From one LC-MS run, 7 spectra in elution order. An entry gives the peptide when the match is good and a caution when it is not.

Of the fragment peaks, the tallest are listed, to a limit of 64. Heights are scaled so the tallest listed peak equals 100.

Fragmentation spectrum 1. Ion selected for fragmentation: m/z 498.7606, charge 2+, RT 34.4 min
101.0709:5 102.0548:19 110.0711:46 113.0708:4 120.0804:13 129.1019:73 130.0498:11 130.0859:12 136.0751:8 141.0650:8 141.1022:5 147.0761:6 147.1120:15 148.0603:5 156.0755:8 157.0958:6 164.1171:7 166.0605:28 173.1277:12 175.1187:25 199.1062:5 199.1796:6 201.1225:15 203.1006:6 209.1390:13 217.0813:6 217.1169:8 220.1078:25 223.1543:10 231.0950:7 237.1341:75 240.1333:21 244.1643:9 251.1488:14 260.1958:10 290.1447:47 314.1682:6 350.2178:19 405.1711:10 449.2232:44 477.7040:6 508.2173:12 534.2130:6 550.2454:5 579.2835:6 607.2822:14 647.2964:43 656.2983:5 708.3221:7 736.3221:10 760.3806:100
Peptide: VHLLEDDR (very high, 99%)
Mass error: +3.0 ppm; Share of listed intensity explained: 53%; From protein: Uncharacterized protein (GXM18_17730, A0ABX6JED5); Protein positions: 52-59; Species: Blautia producta
Peak identities:
175.12 → y1
290.14 → y2
405.17 → y3
534.21 → y4
647.30 → y5
760.38 → y6
449.22 → y7++
237.13 → b2
350.22 → b3
209.14 → a2
223.15 → internal HL-CO
251.15 → internal HL
102.05 → immonium E
110.07 → immonium H

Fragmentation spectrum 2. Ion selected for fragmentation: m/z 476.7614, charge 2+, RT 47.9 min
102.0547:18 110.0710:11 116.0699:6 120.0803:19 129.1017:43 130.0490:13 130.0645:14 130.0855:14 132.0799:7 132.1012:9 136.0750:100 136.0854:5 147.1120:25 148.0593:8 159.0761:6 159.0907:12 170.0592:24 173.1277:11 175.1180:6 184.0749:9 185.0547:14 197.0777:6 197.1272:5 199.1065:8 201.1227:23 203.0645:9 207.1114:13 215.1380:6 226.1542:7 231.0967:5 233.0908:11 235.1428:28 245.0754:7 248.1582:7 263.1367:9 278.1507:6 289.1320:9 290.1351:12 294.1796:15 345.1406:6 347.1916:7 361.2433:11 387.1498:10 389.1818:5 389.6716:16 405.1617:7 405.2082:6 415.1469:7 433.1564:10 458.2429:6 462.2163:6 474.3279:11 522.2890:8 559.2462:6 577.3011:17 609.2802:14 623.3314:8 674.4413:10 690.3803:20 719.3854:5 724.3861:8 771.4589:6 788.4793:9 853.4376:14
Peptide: VYITPTMK (high, 85%)
Mass error: -1.8 ppm; Share of listed intensity explained: 36%; From protein: Putative N-acetylmannosamine-6-phosphate 2-epimerase (nanE, A0ABX6J9F2); Protein positions: 77-84; Species: Blautia producta
Peak identities:
147.11 → y1
278.15 → y2
577.30 → y5
690.38 → y6
853.44 → y7
263.14 → b2
129.10 → y1-H2O
130.09 → y1-NH3
458.24 → y4-H2O
235.14 → a2
136.08 → immonium Y
Likely also present: YNTVILTK (2+), giving y2 248.16, y3 361.24, y4 474.33, y6 674.44, y7 788.48

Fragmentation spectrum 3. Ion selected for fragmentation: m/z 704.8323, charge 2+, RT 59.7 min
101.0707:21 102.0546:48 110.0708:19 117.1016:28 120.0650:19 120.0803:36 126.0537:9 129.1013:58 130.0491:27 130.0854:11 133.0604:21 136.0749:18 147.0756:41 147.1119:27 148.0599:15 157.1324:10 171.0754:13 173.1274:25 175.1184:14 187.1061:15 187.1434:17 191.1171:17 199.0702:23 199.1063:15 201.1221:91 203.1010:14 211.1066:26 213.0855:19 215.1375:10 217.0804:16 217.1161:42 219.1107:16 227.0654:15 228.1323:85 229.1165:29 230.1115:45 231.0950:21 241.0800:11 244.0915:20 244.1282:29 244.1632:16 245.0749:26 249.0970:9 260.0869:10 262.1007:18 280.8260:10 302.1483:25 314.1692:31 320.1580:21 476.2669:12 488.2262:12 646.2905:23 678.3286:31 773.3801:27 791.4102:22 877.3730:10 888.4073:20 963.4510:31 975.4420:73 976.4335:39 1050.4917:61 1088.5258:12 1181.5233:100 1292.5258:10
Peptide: VQMSGDISDDTLK (high, 95%)
Mass error: -3.6 ppm; Share of listed intensity explained: 31%; From protein: Copper-exporting P-type ATPase (GXM18_12575, A0ABX6JGH2); Protein positions: 833-845; Species: Blautia producta
Peak identities:
147.11 → y1
476.27 → y4
678.33 → y6
791.41 → y7
963.45 → y9
1050.49 → y10
1181.52 → y11
228.13 → b2
129.10 → y1-H2O
130.09 → y1-NH3
646.29 → y12-H2O++
211.11 → b2-NH3
260.09 → internal SGD
101.07 → immonium Q

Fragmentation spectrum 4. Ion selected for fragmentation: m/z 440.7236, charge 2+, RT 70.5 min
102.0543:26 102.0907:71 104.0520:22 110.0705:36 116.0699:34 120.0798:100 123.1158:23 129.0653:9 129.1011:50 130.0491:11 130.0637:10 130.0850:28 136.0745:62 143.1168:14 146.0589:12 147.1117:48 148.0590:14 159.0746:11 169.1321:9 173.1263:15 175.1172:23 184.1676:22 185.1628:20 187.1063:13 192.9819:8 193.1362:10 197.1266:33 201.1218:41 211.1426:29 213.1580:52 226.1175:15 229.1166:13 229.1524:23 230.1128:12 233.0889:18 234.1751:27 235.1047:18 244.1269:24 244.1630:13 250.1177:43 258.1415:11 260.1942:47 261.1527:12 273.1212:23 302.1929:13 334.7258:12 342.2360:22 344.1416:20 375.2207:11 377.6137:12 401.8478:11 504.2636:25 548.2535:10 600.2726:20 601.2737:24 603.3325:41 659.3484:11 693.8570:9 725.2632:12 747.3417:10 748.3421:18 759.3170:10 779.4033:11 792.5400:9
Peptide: NYVEDLK (high, 85%)
Mass error: -1.3 ppm; Share of listed intensity explained: 27%
Peak identities:
147.11 → y1
260.19 → y2
375.22 → y3
504.26 → y4
603.33 → y5
129.10 → y1-H2O
130.09 → y1-NH3
250.12 → a2
344.14 → internal VED
102.05 → immonium E
136.07 → immonium Y

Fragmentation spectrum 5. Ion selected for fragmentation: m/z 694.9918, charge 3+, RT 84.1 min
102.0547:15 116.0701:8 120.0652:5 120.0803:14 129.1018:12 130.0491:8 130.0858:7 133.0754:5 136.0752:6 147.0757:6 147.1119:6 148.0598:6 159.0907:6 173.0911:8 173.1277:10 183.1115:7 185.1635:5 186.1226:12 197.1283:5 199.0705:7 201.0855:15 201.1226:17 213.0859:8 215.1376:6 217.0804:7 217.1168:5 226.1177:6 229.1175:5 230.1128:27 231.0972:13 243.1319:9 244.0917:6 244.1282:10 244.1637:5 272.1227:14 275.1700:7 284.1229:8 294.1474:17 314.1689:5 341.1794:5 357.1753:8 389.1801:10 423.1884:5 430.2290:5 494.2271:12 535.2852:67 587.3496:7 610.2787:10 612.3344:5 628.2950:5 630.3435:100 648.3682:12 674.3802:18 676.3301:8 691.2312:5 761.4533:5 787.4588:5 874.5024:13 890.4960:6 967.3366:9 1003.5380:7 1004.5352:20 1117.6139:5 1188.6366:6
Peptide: NM[+15.9949]GNEEFEIESISAQQLK (high, 90%)
Mass error: -1.9 ppm; Share of listed intensity explained: 17%; From protein: YjcQ protein (GXM18_17965, A0ABX6JAQ3); Protein positions: 17-34; Species: Blautia producta
Peak identities:
147.11 → y1
587.35 → y5
674.38 → y6
787.46 → y7
874.50 → y8
1003.54 → y9
691.23 → b6
967.34 → b8
129.10 → y1-H2O
130.09 → y1-NH3
102.05 → immonium E
120.08 → immonium F
Likely also present: EAALNELIPYQK (2+), giving b2 201.09, b3 272.12, y2 275.17, y4 535.29, b6 628.30, y5 648.37, y6 761.45, y7 890.50, y8 1004.54, y9 1117.61

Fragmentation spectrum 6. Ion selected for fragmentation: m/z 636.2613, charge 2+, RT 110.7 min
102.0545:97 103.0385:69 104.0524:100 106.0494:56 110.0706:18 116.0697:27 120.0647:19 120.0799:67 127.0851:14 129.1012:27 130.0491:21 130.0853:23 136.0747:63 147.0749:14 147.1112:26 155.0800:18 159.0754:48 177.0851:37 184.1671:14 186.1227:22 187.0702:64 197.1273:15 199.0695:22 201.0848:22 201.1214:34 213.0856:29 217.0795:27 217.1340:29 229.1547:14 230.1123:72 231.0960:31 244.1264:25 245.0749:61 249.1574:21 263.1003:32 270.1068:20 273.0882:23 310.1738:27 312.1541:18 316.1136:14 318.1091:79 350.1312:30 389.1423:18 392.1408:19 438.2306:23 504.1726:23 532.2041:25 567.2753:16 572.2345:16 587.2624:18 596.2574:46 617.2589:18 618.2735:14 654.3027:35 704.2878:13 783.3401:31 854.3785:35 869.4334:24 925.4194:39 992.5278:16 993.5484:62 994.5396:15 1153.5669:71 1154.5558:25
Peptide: DAMADLSFDEAS (high, 90%)
Mass error: +4.5 ppm; Share of listed intensity explained: 33%; From protein: Uncharacterized protein (GXM18_18380, A0ABX6JEL8); Protein positions: 92-103; Species: Blautia producta
Peak identities:
106.05 → y1
177.09 → y2
187.07 → b2
318.11 → b3
389.14 → b4
504.17 → b5
617.26 → b6
704.29 → b7
159.08 → a2
316.11 → internal DEA
350.13 → internal SFD
392.14 → internal FDE
102.05 → immonium E
104.05 → immonium M
120.08 → immonium F

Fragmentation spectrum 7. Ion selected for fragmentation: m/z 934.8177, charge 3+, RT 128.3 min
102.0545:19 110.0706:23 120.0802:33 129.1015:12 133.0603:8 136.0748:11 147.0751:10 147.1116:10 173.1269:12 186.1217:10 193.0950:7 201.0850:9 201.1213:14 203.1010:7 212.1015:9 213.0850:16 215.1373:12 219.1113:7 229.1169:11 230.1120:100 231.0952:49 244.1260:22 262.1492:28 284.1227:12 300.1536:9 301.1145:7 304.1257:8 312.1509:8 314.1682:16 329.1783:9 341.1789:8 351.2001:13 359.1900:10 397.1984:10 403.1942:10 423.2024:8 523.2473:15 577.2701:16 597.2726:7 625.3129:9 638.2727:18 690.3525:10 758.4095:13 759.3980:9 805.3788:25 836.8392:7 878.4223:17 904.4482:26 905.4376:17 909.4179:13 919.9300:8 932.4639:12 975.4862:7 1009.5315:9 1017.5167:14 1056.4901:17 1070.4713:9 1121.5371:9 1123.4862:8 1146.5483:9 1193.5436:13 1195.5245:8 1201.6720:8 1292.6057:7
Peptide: no reliable match

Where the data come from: Taxonomy: Blautia producta ATCC 27340 = DSM 2950. Cells were lysed by freeze-thaw in guanidine buffer. Large proteins were depleted by ACN precipitation with NaCl/TFA (acidic) or TEAB (basic). Samples were trypsin-digested for bottom-up C18 nanoLC-MS/MS (Q Exactive Plus, DDA HCD) or run intact by top-down C4 LC-FAIMS-MS/MS (Orbitrap Fusion Lumos). Experimental condition: strain: DSM 2950; genome: CP039126; material: cells; time: exponential phase; medium: YCFA; extract: low-molecular-weight fraction, basic depletion (ACN/TEAB). Enzyme: trypsin. These are HCD spectra.